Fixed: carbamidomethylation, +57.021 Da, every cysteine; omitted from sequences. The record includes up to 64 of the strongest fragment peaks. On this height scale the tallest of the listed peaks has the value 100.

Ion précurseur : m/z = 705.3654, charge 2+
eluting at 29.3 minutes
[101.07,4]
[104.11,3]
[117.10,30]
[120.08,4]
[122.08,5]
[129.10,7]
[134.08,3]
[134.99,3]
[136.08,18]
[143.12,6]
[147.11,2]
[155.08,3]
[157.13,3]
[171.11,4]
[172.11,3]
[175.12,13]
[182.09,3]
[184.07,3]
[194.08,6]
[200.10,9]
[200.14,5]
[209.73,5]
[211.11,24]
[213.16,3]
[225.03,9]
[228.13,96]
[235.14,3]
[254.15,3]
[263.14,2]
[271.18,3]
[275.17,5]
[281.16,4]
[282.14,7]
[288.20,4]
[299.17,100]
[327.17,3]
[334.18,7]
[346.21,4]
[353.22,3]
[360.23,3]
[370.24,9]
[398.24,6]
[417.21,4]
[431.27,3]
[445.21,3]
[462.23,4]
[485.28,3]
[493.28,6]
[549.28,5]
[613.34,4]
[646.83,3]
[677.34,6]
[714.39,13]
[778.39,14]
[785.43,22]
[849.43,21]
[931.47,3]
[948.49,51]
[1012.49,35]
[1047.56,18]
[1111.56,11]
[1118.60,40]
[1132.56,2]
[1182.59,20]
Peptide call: VQAVYATQNM(ox)LR [very high, 99%]
Mods: oxidation on M10 | Chemical formula: C60H100N18O19S | Precursor error: +2.1 ppm | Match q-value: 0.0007 | Order not fixed by the main ion series: V1-Q2, N9-M10
Peak assignments: imm(Q) at 101.07, imm(Y) at 136.08, int. AV-CO at 143.12, int. AV at 171.11, int. QA-CO at 172.11, y1 at 175.12, int. QA at 200.10, a2 at 200.14, b2-NH3 at 211.11, b2 at 228.13, int. VY-CO at 235.14, int. VY at 263.14, a3 at 271.18, b3-H2O at 281.16, b3-NH3 at 282.14, y2 at 288.20, b3 at 299.17, int. AVY at 334.18, a4 at 370.24, b4 at 398.24, int. QAVY at 462.23, y4-CH4SO at 485.28, y4 at 549.28, y5-CH4SO at 613.34, y11-H2O++ at 646.83, y5 at 677.34, y6-CH4SO at 714.39, y6 at 778.39, y7-CH4SO at 785.43, y7 at 849.43, y8-CH4SO at 948.49, y8 at 1012.49, y9-CH4SO at 1047.56, y9 at 1111.56, y10-CH4SO at 1118.60, y10 at 1182.59

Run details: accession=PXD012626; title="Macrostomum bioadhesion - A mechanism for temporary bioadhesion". This one is from Macrostomum lignano. Conditions of this sample: strain: DV1. Digest: trypsin. Instrument: Q Exactive; fragmentation: HCD.